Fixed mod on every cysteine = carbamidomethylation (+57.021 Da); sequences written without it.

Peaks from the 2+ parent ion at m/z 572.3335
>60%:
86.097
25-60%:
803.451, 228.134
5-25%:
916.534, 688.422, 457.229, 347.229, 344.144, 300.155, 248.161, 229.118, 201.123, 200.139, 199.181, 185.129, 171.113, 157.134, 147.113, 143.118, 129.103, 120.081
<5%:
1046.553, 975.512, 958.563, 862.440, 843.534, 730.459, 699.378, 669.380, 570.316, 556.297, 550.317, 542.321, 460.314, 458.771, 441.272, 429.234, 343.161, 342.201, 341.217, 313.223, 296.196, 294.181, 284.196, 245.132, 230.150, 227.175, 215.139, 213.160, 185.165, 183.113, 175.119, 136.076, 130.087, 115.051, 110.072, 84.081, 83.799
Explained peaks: 86.097 (immonium L/I); 228.134 (b3); 803.451 (y7); 916.534 (y8); 347.229 (y3); 457.229 (internal ILDD); 248.161 (y2); 344.144 (internal LDD); 688.422 (y6); 147.113 (y1); 200.139 (a3); 143.118 (internal GI-CO); 199.181 (internal IL-CO); 229.118 (internal LD); 201.123 (internal VT); 171.113 (internal GI); 129.103 (y1-H2O); 460.314 (y4); 342.201 (internal ILD); 313.223 (a4); 227.175 (internal IL); 130.087 (y1-NH3); 84.081 (immonium K-NH3); 341.217 (b4); 183.113 (internal VT-H2O); 230.150 (y2-H2O); 213.160 (internal IV); 185.165 (internal IV-CO); 284.196 (internal GIL); 441.272 (internal DLIV); 115.051 (b2); 458.771 (y8 2+)
Peptide candidates: {"GGILDDLIVTK": 0.99}
Calculated monoisotopic mass: 1142.6547 Da | Precursor error: -2.0 ppm | Share of listed intensity explained: 81% | Cleavages seen: 8 of 10 | Measured neutral mass: 1142.652 Da | Residues whose order the peaks leave open: D6-L7

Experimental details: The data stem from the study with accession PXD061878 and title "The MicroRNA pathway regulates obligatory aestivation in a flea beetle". Species of origin: Psylliodes chrysocephalus. Sample conditions: material: whole body, adult females (pool of 4). Proteins were proteolysed with trypsin. Tandem mass spectra were obtained on Q Exactive by means of HCD fragmentation.